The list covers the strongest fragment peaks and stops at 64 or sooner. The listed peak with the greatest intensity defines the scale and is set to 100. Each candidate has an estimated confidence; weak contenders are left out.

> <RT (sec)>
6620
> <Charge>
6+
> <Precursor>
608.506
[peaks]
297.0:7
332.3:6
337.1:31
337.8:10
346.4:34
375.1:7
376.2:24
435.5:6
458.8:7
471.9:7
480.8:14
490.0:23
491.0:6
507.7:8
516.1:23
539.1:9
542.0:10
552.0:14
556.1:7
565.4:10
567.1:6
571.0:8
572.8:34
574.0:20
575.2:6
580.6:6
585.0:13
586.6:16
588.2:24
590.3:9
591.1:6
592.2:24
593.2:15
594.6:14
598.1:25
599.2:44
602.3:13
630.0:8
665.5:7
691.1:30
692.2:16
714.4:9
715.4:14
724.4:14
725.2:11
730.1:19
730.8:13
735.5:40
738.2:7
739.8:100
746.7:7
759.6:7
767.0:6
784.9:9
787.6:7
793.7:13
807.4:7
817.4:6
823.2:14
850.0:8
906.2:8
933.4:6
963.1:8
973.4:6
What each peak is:
346.4 → b4++
376.2 → y1
458.8 → y6++
490.0 → y2
491.0 → y2 isotope
516.1 → y7++
572.8 → y8++
592.2 → b3
691.1 → b4
692.2 → b4 isotope
714.4 → y11++ or y4-NH3
933.4 → y14++
Leading candidate: (tmt)-FQSVPAQPGQTSPLLQYFGILLDQGQLNK(tmt)
Reliability: high, 90%
Modified residues: a TMT 6/10/11-plex tag on the N-terminus and a TMT 6/10/11-plex tag on K29
Calculated monoisotopic mass: 3644.9972 Da
Share of listed intensity explained: 25%
Backbone bonds with an ion: 8 of 28
Order not shown by the fragments: F1-S3, P5-L15, Q16-L21, Q24-L27

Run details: The analysed material came from Mus musculus. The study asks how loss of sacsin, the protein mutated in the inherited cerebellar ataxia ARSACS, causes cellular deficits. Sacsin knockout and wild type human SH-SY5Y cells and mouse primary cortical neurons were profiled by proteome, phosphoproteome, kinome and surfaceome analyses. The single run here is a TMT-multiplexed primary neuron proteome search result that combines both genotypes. The protein sample was treated with trypsin for digestion. Tandem mass spectra were obtained by CID. Fragment m/z values are accurate only to about 0.5.